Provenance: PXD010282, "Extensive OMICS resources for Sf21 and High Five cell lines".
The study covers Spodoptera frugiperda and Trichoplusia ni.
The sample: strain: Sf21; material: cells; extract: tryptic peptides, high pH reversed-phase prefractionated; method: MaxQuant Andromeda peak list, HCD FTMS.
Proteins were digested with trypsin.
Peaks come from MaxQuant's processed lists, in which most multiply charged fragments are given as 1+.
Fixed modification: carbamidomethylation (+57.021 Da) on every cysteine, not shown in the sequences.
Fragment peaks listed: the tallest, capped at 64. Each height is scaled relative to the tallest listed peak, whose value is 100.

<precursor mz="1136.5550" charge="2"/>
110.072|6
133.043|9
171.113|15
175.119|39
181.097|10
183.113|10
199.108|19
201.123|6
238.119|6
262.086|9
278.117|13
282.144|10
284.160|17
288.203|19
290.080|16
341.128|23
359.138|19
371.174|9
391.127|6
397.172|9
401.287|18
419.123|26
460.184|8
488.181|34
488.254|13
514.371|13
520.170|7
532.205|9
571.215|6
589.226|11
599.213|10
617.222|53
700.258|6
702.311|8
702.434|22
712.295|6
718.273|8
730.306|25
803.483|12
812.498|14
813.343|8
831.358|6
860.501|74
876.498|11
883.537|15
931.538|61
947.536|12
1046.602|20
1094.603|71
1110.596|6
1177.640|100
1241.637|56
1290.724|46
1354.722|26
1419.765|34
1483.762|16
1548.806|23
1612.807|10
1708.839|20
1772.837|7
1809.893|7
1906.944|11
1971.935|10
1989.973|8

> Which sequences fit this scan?
ISTPTCEEIM(ox)YAGTGMLLLR (prob. 0.99)

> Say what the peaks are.
- 133.043: imm. C(cam)
- 175.119: y1
- 183.113: b2-H2O
- 201.123: b2
- 284.160: b3-H2O
- 288.203: y2
- 341.128: int. PTC-H2O
- 359.138: int. PTC
- 391.127: int. TCE
- 401.287: y3
- 419.123: int. CEE
- 460.184: int. TPTC
- 488.181: int. PTCE
- 514.371: y4
- 520.170: int. TCEE
- 532.205: int. CEEI
- 617.222: int. PTCEE
- 702.434: y6
- 730.306: int. PTCEEI
- 803.483: y7
- 860.501: y8
- 931.538: y9
- 1094.603: y10
- 1177.640: y11-CH4SO
- 1241.637: y11
- 1290.724: y12-CH4SO
- 1354.722: y12
- 1419.765: y13-CH4SO
- 1483.762: y13
- 1548.806: y14-CH4SO
- 1612.807: y14
- 1708.839: y15-CH4SO
- 1772.837: y15
- 1809.893: y16-CH4SO
- 1906.944: y17-CH4SO

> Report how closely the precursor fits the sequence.
The mass error is +0.2 ppm, as the calculated m/z is 1136.5547.